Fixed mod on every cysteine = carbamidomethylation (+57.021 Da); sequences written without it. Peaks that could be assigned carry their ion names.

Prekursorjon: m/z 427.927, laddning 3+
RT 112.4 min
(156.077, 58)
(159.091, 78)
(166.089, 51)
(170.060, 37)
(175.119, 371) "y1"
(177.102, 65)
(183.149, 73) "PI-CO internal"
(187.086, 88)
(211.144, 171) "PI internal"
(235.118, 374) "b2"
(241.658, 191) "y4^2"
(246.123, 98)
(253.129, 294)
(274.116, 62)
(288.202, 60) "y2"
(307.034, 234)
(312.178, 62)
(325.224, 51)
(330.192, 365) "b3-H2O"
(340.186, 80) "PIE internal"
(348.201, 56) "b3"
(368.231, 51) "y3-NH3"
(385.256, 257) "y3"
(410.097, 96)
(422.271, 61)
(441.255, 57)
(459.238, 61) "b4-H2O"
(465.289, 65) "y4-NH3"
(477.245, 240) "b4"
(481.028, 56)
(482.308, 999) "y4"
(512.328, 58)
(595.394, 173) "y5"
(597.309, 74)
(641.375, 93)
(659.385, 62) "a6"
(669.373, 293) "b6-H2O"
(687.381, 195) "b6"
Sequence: HPIEPIIPPLR, probability 0.99
Mods: none
Calculated mass: 1280.7605 Da
Bond coverage: 8 of 10
From protein: Xylulose 5-phosphate/Fructose 6-phosphate phosphoketolase N-terminal domain-containing protein (PA3613, Q9HY13)
Measured neutral mass: 1280.759 Da

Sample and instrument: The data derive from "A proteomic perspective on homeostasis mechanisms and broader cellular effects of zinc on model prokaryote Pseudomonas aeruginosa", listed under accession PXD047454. The sample was obtained from Pseudomonas aeruginosa PAO1. The digest was prepared with trypsin. MS/MS acquired on Q Exactive.